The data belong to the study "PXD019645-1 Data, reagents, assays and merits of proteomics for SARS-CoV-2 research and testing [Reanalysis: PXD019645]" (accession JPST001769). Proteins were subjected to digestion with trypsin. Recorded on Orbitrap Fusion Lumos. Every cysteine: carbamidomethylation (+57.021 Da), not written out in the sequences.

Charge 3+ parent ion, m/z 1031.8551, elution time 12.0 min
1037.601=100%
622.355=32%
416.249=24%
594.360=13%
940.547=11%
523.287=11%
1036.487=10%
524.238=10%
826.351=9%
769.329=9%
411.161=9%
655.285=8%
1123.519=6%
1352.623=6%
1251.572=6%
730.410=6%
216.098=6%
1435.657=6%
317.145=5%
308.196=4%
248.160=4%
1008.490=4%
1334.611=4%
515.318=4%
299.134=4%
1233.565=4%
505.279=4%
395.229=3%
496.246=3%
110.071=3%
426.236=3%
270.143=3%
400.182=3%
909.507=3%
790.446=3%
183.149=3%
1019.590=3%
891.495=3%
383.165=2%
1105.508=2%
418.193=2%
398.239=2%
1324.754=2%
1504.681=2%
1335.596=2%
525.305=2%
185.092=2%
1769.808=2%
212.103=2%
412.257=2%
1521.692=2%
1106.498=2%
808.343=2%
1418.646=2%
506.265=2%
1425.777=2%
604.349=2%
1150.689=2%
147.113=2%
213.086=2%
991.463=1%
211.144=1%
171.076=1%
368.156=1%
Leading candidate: DSAHLMNGPISQTTSQTSSIPPLSQVPATK [secure]
Modified residues: none; Molecular formula: C131H217N37O47S; Mass error: -0.4 ppm; Intensity explained: 84%; Backbone bonds with an ion: 17 of 29; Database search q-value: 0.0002; Observed mass: 3092.543 Da; Order taken from the database: D1-H4, L5-M6, P9-I10, T14-T17, P22-L23, S24-Q25, P27-A28
Ion assignments: 110.071 (immonium H); 147.113 (y1); 183.149 (internal PI-CO); 211.144 (internal PI); 216.098 (internal SQ); 248.160 (y2); 270.143 (internal PAT); 299.134 (internal SQT-H2O); 308.196 (internal IPP); 317.145 (internal SQT); 383.165 (a4); 395.229 (internal SIPP); 398.239 (y4-H2O); 411.161 (b4); 416.249 (y4); 418.193 (internal SQTT); 426.236 (internal PISQ); 515.318 (y5); 523.287 (internal PPLSQ); 525.305 (internal PLSQV); 622.355 (internal PPLSQV); 655.285 (b6); 730.410 (y7); 769.329 (b7); 808.343 (b8-H2O); 826.351 (b8); 940.547 (y9); 1008.490 (a10); 1019.590 (y10-H2O); 1036.487 (b10); 1037.601 (y10); 1105.508 (b11-H2O); 1106.498 (b11-NH3); 1123.519 (b11); 1150.689 (y11); 1233.565 (b12-H2O); 1251.572 (b12); 1324.754 (y13); 1334.611 (b13-H2O); 1335.596 (b13-NH3); 1352.623 (b13); 1435.657 (b14-H2O); 1769.808 (b17)